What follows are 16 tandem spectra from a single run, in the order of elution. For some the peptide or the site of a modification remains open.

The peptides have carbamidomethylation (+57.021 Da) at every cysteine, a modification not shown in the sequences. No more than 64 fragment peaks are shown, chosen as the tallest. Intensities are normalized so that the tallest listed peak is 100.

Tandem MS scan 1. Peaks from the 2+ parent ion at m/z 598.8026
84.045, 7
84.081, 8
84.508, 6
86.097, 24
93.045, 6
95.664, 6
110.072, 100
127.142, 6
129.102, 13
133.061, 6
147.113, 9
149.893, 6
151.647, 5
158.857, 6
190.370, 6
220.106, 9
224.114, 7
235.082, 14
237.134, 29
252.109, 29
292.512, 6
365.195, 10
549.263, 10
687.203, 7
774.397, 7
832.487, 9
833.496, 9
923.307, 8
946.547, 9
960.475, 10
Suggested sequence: unassigned

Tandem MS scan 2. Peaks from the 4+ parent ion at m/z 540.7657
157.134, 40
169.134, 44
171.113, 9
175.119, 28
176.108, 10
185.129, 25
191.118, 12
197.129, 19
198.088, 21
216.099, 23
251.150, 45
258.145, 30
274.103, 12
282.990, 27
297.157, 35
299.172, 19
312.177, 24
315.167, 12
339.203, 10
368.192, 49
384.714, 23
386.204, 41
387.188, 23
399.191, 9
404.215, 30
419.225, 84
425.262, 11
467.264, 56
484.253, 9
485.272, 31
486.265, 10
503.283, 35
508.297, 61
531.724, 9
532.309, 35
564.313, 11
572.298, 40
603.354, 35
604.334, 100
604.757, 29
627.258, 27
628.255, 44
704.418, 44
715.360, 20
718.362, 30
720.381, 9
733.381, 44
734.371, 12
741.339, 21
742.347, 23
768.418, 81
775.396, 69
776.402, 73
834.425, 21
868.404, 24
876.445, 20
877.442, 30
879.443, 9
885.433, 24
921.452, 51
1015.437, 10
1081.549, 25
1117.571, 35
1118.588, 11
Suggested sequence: LAFTNEHNHAEQPVM(ox)IHR
Chance of being right: 0.90
Competing matches: n/a
Modified residues: oxidation on M15
Bonds covered: 6 of 17
Protein's organism: Helicobacter pylori
Fragment ions: y1 175.119; y2 312.177; y3 425.262; y4 572.298; y6 768.418; y6²⁺ 384.714; b2 185.129; b15²⁺ 868.404; y4-CH4SO 508.297; y6-CH4SO 704.418; y7-NH3 879.443; a2 157.134
Likely interfering peptide: LHSECLTGDALGSQK, 3+, precursor 539.26. Ions: b2 251.150; y4 419.225; y5 532.309; b5 627.258; y8 775.396; y9 876.445

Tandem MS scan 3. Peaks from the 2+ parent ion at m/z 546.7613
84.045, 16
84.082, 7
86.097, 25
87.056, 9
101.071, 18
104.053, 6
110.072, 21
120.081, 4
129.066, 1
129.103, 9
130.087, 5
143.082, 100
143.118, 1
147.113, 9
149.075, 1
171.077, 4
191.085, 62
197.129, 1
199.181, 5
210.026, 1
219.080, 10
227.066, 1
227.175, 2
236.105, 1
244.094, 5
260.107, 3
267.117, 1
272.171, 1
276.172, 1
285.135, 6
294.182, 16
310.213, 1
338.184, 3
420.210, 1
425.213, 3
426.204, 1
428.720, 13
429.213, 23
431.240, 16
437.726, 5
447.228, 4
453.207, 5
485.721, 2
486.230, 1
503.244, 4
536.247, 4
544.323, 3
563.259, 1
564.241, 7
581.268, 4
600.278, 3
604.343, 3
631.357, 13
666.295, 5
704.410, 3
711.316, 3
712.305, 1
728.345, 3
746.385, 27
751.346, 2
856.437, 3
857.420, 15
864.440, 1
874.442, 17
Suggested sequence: SMQDSLHFK
Chance of being right: 0.99
Competing matches: n/a
Modified residues: none
Bonds covered: 8 of 8
Fragment ions: y1 147.113; y2 294.182; y3 431.240; y4 544.323; y5 631.357; y6 746.385; y7 874.442; y7²⁺ 437.726; y8²⁺ 503.244; b2 219.080; y1-H2O 129.103; y1-NH3 130.087; y2-H2O 276.172; y7-H2O 856.437; y7-NH3 857.420; y7-H2O²⁺ 428.720; y7-NH3²⁺ 429.213; a2 191.085; int QD 244.094; int MQ 260.107; int HF 285.135; int SLH 338.184; int DSLH 453.207; imm Q-NH3 84.045; imm K-NH3 84.082; imm L/I 86.097; imm Q 101.071; imm M 104.053; imm H 110.072; imm F 120.081

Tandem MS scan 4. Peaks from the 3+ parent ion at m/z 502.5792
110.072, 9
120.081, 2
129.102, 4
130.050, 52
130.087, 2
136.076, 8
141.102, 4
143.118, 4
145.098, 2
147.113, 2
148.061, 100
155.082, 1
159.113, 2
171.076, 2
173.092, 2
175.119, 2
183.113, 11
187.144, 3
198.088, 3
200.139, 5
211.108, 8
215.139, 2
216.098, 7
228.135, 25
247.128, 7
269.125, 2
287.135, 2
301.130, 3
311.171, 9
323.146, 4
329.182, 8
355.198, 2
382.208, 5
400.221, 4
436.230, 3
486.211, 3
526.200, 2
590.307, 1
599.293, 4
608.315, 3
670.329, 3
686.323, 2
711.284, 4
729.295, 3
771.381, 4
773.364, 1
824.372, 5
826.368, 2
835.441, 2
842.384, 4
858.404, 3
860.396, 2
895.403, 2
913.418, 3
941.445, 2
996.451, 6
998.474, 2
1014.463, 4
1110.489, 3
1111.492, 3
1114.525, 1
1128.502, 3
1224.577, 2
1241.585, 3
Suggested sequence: INTAINAHYSSSVE
Chance of being right: 0.90
Competing matches: n/a
Modified residues: none
Bonds covered: 6 of 13
Protein's organism: Helicobacter pylori
Fragment ions: y1 148.061; y2 247.128; b2 228.135; b3 329.182; b4 400.221; b8 835.441; y1-H2O 130.050; b2-NH3 211.108; b3-H2O 311.171; b4-H2O 382.208; b12-H2O 1241.585; a2 200.139; int TA-CO 145.098; int TA-H2O 155.082; int TA 173.092; int NT-H2O 198.088; int NT 216.098; int NTA-H2O 269.125; int NTA 287.135; int HY 301.130; int NAH 323.146; int INAH 436.230; int NAHY 486.211; imm H 110.072; imm Y 136.076

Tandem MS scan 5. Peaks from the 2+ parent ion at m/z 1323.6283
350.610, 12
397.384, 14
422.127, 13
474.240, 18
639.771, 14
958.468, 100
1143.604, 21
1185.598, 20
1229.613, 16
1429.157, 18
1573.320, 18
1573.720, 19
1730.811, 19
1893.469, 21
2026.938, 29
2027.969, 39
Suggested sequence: YLGNATPAENGGNTTNLPTNATNNAR
Chance of being right: 0.60
Competing matches: n/a
Fragment ions: y4 474.240; y9 958.468; y11 1185.598; y20 2026.938

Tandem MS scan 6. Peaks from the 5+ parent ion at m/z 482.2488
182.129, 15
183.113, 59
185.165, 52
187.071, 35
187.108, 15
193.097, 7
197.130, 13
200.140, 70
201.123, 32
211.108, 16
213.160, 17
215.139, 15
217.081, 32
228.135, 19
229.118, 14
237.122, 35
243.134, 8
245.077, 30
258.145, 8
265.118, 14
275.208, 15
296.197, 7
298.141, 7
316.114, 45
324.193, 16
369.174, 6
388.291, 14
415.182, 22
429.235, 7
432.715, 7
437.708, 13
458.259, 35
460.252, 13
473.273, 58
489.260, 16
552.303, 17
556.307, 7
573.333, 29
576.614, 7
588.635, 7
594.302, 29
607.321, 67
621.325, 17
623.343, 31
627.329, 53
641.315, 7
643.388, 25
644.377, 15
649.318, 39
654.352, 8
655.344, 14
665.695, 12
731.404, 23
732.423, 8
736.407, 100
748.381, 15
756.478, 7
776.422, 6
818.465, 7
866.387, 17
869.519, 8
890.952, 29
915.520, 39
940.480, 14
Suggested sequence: ADEVIVDDDKYTKPSDEVLKK
Chance of being right: 0.99
Competing matches: n/a
Modified residues: none
Bonds covered: 9 of 20
Protein's organism: Helicobacter pylori
Fragment ions: y2 275.208; y3 388.291; y7 818.465; y8 915.520; y8²⁺ 458.259; y15²⁺ 890.952; y15³⁺ 594.302; y16²⁺ 940.480; b2 187.071; b3 316.114; b4 415.182; b6 627.329; int PSDEVL 641.315

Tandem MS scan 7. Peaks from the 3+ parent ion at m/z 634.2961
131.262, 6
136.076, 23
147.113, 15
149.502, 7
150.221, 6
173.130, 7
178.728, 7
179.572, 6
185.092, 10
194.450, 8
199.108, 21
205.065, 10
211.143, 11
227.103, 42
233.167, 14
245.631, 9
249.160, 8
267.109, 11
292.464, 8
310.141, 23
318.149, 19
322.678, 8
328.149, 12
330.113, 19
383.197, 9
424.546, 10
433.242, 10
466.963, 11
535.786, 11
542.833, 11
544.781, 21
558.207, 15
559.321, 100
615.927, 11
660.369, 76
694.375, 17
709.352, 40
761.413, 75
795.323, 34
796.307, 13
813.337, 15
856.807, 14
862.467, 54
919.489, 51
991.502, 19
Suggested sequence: IGM(ox)MGYGSPETTTGGNALK
Chance of being right: 0.85
Competing matches: IGMM(ox)GYGSPETTTGGNALK - 0.05
These differ only in where the modification sits.
Modified residues: oxidation on M3
Bonds covered: 8 of 18
Protein's organism: Helicobacter pylori
Fragment ions, taking the likeliest candidate: y1 147.113; y6 559.321; y7 660.369; y8 761.413; y9 862.467; y10 991.502; y11²⁺ 544.781; b3 318.149; b8 813.337; y11-H2O²⁺ 535.786; b8-H2O 795.323; int SP 185.092; int PE-CO 199.108; int GM(ox) 205.065; int PE 227.103; int PET-H2O 310.141; int PET 328.149; imm Y 136.076

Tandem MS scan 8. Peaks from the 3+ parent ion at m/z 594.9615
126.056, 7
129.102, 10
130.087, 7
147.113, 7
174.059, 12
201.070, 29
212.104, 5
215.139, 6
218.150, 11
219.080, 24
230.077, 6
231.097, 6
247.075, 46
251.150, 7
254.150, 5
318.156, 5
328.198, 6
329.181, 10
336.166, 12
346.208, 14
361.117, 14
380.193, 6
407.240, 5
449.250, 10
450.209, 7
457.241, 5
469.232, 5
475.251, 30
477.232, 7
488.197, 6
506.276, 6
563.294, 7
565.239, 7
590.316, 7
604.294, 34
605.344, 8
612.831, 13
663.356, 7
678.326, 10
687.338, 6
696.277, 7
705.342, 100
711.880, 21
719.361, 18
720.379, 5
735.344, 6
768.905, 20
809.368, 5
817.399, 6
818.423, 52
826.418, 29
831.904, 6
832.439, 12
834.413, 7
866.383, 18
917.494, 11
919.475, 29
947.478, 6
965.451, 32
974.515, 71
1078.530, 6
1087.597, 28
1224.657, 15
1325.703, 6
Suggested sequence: MDNPTHLGVITEEQAK
Chance of being right: 0.99
Competing matches: n/a
Modified residues: none
Bonds covered: 15 of 15
Fragment ions: y1 147.113; y2 218.150; y3 346.208; y4 475.251; y5 604.294; y6 705.342; y7 818.423; y8 917.494; y9 974.515; y10 1087.597; y11 1224.657; y11²⁺ 612.831; y12 1325.703; y12²⁺ 663.356; y13²⁺ 711.880; y14²⁺ 768.905; y15²⁺ 826.418; b2 247.075; b3 361.117; b6 696.277; b7 809.368; b8 866.383; b9 965.451; b10 1078.530; y1-H2O 129.102; y1-NH3 130.087; y3-H2O 328.198; y3-NH3 329.181; y4-H2O 457.241; a2 219.080; int NP 212.104; int IT 215.139; int DN 230.077; int TE 231.097; int HL 251.150; int PTH-H2O 318.156; int PTH 336.166; int HLGV 407.240; int PTHL 449.250; int NPTH 450.209; int TEEQ 488.197; int PTHLGV 605.344

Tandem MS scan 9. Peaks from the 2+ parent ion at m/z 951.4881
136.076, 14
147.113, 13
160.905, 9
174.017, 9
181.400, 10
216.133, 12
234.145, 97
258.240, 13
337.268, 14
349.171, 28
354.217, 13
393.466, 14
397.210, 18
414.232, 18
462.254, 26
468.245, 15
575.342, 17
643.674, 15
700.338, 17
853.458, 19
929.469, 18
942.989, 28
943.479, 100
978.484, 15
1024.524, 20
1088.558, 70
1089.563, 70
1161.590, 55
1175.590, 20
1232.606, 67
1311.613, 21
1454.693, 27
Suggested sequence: QATLAQQHATNYLLDSK
Chance of being right: 0.99
Competing matches: n/a
Modified residues: none
Bonds covered: 8 of 16
Fragment ions: y1 147.113; y2 234.145; y3 349.171; y4 462.254; y5 575.342; y9 1024.524; y10 1161.590; b4 414.232; y2-H2O 216.133; b4-NH3 397.210; b5-NH3 468.245; precursor-NH3²⁺ 942.989; imm Y 136.076

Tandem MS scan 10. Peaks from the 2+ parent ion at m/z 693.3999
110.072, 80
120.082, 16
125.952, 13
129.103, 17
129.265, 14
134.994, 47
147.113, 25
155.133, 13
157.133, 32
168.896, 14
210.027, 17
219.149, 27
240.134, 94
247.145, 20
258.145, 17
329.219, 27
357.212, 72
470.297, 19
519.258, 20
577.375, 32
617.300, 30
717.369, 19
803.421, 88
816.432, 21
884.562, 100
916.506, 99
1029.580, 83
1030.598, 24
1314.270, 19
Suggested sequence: GSLVIIGARPSMGK
Chance of being right: 0.45
Competing matches: GSLVILGARPSMGK - 0.45
Leucine and isoleucine cannot be told apart here.
Fragment ions, taking the likeliest candidate: y1 147.113; y5 519.258; y8 803.421; y9 916.506; y10 1029.580; b3 258.145; b4 357.212; b5 470.297; y1-H2O 129.103; b3-H2O 240.134; a4 329.219

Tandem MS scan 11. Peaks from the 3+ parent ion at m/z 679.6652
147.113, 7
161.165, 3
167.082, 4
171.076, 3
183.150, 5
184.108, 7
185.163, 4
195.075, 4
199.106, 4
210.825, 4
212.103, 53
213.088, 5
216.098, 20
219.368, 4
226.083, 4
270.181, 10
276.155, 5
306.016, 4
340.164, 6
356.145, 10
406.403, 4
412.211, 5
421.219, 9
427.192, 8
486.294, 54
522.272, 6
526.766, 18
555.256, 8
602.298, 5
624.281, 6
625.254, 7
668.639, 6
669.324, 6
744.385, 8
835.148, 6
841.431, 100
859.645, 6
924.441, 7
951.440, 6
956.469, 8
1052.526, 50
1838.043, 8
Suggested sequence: TNPNGASLETPNPEEPLEK
Chance of being right: 0.99
Competing matches: n/a
Modified residues: none
Bonds covered: 8 of 18
Fragment ions: y1 147.113; y2 276.155; y4 486.294; y7 841.431; y7²⁺ 421.219; y9 1052.526; y9²⁺ 526.766; b2 216.098; b4 427.192; b6 555.256; y7-H2O²⁺ 412.211; b7-NH3 625.254; int NP-CO 184.108; int TP 199.106; int NP 212.103; int PNGA 340.164; int PEE 356.145

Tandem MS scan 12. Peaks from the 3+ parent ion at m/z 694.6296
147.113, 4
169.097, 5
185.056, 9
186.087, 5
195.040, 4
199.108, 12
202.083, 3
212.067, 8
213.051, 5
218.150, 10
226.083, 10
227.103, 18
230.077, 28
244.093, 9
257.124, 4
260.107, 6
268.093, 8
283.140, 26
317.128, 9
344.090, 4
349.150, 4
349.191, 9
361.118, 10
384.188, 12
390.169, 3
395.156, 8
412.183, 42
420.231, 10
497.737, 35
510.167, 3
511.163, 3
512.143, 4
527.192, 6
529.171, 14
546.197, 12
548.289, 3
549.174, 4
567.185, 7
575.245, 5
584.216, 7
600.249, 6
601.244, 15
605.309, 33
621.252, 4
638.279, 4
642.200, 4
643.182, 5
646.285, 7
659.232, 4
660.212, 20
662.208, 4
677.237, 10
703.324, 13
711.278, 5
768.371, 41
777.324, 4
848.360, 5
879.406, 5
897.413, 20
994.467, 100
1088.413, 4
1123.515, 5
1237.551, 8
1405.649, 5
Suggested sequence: DNMQGMPANEPEYGQAMAK
Chance of being right: 0.99
Competing matches: n/a
Modified residues: none
Bonds covered: 15 of 18
Fragment ions: y1 147.113; y2 218.150; y3 349.191; y4 420.231; y5 548.289; y6 605.309; y7 768.371; y8 897.413; y9 994.467; y9²⁺ 497.737; y10 1123.515; y11 1237.551; y13 1405.649; y13²⁺ 703.324; b2 230.077; b3 361.118; b5 546.197; b6 677.237; b10 1088.413; y8-H2O 879.406; y12-NH3²⁺ 646.285; b2-H2O 212.067; b2-NH3 213.051; b3-NH3 344.090; b5-NH3 529.171; b6-H2O 659.232; b6-NH3 660.212; a2 202.083; int PA 169.097; int QG 186.087; int EP-CO 199.108; int NE-H2O 226.083; int EP 227.103; int NE 244.093; int GQA 257.124; int MQ 260.107; int PAN 283.140; int MQG 317.128; int YGQ 349.150; int PEY 390.169; int PANE 412.183; int PEYGQ 575.245; int PANEPE 638.279

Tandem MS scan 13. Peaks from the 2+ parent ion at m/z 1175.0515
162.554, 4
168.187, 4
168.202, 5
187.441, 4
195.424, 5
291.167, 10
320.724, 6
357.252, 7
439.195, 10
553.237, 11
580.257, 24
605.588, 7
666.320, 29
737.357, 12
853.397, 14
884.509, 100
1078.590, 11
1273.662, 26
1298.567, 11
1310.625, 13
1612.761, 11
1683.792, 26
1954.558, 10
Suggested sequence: ATHENIASSQGMAVVSSVSSDGSK
Chance of being right: 0.90
Competing matches: n/a
Modified residues: none
Bonds covered: 9 of 23
Protein's organism: Helicobacter pylori
Fragment ions: y3 291.167; y6 580.257; y9 853.397; y14 1310.625; y17 1612.761; y18 1683.792; b4 439.195; b5 553.237; b6 666.320; b7 737.357; b13 1298.567

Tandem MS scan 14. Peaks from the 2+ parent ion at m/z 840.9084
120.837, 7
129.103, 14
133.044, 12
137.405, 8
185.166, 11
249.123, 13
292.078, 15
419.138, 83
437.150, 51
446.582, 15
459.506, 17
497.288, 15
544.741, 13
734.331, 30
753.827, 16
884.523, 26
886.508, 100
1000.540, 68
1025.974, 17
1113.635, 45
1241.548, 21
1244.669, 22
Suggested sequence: EFCMINPGTEGGIKK
Chance of being right: 0.90
Competing matches: n/a
Modified residues: only the fixed ones
Bonds covered: 4 of 14
Protein's organism: Helicobacter pylori
Fragment ions: y9 886.508; y10 1000.540; y11 1113.635; y12 1244.669; b3 437.150; y1-H2O 129.103; b3-H2O 419.138; a2 249.123; int CM 292.078; imm C(cam) 133.044

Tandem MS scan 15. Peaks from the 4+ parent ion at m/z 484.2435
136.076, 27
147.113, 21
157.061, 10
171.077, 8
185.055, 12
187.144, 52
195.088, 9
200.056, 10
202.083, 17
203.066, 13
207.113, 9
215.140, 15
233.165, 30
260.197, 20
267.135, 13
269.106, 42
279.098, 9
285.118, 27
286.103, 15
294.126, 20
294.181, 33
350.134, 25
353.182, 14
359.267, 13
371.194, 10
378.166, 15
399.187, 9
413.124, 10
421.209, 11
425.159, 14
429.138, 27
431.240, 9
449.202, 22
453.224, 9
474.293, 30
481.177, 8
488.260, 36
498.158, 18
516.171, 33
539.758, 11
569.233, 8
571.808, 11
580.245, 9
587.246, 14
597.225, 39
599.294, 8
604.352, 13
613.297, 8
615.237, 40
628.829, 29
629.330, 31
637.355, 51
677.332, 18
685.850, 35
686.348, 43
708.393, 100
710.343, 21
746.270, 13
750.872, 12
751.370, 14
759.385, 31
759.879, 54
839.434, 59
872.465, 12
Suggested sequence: SNTLFDNNRPSSLGHFK
Chance of being right: 0.99
Competing matches: n/a
Modified residues: none
Bonds covered: 10 of 16
Protein's organism: Helicobacter pylori
Fragment ions: y1 147.113; y2 294.181; y3 431.240; y4 488.260; y8 872.465; y10²⁺ 571.808; y11²⁺ 628.829; y12²⁺ 686.348; y13²⁺ 759.879; b2 202.083; y12-H2O²⁺ 677.332; y13-H2O²⁺ 750.872; y13-NH3²⁺ 751.370; b2-NH3 185.055; b3-H2O 285.118; b3-NH3 286.103; b4-NH3 399.187; y11²⁺ M+1 629.330
Likely interfering peptide: MHCSVMAYDVIK, 3+, precursor 485.23. Ions: y2 260.197; b2 269.106; y3 359.267; b3 429.138; y4 474.293; b4 516.171; b5 615.237; y5 637.355; y6 708.393; y7 839.434

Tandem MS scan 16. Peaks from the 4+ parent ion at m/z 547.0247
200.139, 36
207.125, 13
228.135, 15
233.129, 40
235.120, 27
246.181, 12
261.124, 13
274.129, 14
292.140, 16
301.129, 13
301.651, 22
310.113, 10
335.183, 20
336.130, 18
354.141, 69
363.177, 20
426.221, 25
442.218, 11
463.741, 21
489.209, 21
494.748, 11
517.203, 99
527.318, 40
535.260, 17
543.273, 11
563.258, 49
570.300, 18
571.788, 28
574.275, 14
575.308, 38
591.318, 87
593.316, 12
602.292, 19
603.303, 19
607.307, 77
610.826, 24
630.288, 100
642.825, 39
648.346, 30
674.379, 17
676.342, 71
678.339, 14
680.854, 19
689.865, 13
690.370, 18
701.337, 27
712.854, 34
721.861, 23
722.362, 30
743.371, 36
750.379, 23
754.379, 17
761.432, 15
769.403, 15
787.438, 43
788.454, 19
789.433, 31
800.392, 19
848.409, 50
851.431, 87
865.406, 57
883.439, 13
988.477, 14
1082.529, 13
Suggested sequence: DTHYLLGTAAGPHPYPTM(ox)VK
Chance of being right: 0.99
Competing matches: n/a
Modified residues: oxidation on M18
Bonds covered: 14 of 19
Protein's organism: Helicobacter pylori
Fragment ions: y2 246.181; y5 591.318; y6 754.379; y7 851.431; y7²⁺ 426.221; y8²⁺ 494.748; y9²⁺ 543.273; y10²⁺ 571.788; y11²⁺ 607.307; y12²⁺ 642.825; y14²⁺ 721.861; b3 354.141; b4 517.203; b5 630.288; b6 743.371; b7 800.392; y5-CH4SO 527.318; y7-CH4SO 787.438; y11-CH4SO²⁺ 575.308; y12-CH4SO²⁺ 610.826; y14-H2O²⁺ 712.854; y15-H2O²⁺ 769.403; b3-H2O 336.130; b8-H2O 883.439; b8-H2O²⁺ 442.218; b11-H2O 1082.529; a4 489.209; a5 602.292; int PH-CO 207.125; int PY-CO 233.129; int PH 235.120; int PY 261.124; int GPH 292.140; int HY 301.129; int AGPH 363.177; y14²⁺ M+1 722.362
Likely interfering peptide: REGGYLIFMNTHAK, 3+, precursor 546.28. Ions: b5 563.258; y5 570.300; b6 676.342; y6 701.337; y7 848.409

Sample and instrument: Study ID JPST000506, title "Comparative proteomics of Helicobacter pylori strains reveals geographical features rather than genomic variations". Recorded for this sample: organism: Helicobacter pylori. Proteins were subjected to digestion with trypsin.